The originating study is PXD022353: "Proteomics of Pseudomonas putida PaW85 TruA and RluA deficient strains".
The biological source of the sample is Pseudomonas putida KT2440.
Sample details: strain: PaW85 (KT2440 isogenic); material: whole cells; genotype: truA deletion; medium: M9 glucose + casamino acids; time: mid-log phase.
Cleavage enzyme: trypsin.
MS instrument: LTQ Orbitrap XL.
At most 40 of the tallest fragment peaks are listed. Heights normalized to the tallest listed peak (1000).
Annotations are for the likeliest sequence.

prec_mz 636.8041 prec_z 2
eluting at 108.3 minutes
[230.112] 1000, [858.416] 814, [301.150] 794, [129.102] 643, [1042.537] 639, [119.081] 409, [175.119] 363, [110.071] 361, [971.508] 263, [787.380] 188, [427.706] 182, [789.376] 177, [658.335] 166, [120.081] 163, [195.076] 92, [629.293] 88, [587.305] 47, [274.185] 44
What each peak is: 175.12 is y1 +R, 274.19 is y2 +V, 587.31 is y5 +PES, 658.34 is y6 +A, 787.38 is y7 +E, 858.42 is y8 +A, 971.51 is y9 +L, 1042.54 is y10 +A
Peptide candidates:
1) DDALAEAPESVR (99%)
Mods: none | Monoisotopic mass: 1271.5994 Da | Mass error: -4.5 ppm | Bond coverage: 8 of 11 | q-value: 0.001 | Order not fixed by the main ion series: P8-S10